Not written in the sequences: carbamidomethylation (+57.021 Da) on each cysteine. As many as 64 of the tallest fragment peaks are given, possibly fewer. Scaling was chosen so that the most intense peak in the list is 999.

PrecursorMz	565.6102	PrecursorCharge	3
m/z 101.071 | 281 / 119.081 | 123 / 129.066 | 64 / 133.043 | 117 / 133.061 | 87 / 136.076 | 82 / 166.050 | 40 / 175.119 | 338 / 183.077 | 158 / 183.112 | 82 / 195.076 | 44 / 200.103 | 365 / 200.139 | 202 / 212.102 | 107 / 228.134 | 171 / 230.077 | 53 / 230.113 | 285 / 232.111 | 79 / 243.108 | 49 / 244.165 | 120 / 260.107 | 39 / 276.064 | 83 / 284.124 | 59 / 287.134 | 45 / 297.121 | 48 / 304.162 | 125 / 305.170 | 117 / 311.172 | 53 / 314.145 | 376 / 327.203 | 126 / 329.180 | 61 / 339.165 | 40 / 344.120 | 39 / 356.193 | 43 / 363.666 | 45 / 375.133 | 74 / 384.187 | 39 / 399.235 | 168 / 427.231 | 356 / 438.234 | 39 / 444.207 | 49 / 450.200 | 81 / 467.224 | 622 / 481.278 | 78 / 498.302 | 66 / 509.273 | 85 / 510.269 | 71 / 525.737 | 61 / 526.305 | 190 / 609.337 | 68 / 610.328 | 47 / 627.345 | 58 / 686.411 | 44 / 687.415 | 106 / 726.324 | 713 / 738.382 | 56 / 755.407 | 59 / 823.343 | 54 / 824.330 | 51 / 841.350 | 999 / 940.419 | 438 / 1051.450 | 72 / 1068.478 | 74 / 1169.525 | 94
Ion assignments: 175.119 (y1 +R); 304.162 (y2 +E); 467.224 (y3 +Y); 726.324 (y5 +CV); 363.666 (y5++); 841.350 (y6 +D); 940.419 (y7 +V); 1068.478 (y8 +Q); 1169.525 (y9 +T); 200.103 (b2 +AQ); 314.145 (b3 +N); 427.231 (b4 +L); 627.345 (b6 +VT); 755.407 (b7 +Q); 287.134 (y2-NH3); 450.200 (y3-NH3); 823.343 (y6-H2O); 824.330 (y6-NH3); 1051.450 (y8-NH3); 525.737 (y8-H2O++); 183.077 (b2-NH3); 297.121 (b3-NH3); 509.273 (b5-NH3); 609.337 (b6-H2O); 738.382 (b7-NH3); 399.235 (a4); 200.139 (int(NL-CO)); 212.102 (int(TQ-H2O)); 228.134 (int(NL)); 230.113 (int(TQ)); 232.111 (int(CV-CO)); 243.108 (int(QN)); 260.107 (int(CV)); 276.064 (int(DC)); 311.172 (int(VTQ-H2O)); 327.203 (int(NLV)); 329.180 (int(VTQ)); 356.193 (int(QNL)); 375.133 (int(VDC)); 444.207 (int(TQVD)); 101.071 (imm. Q); 133.043 (imm. C(cam)); 136.076 (imm. Y)
Match: AQNLVTQVDCVYER [99%]
Formula: C71H115N21O25S
Share of listed intensity explained: 83%
Protein match: Protein DIA2 (DIA2, Q08496)
Location: 705-718
Taxon: Saccharomyces cerevisiae
Measured neutral mass: 1693.809 Da

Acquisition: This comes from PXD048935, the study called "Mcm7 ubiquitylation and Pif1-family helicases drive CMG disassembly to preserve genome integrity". The sample derives from Saccharomyces cerevisiae. The study asks which proteins partner with the F-box protein Dia2 of the SCF-Dia2 ubiquitin ligase in budding yeast, and which partners depend on the Dia2 TPR domain. Protein A-tagged Dia2 or Dia2∆TPR was immunoprecipitated from S-phase cell extracts. Controls were TAP tag alone and TAP-tagged Sld5 of the CMG helicase. Sample conditions: strain: W303 background; material: cell extract immunoprecipitate; time: mid S-phase; extract: IgG immunoprecipitation, gel lane cut into 40 slices. Enzyme: trypsin. Spectra were acquired on Orbitrap Exploris 480.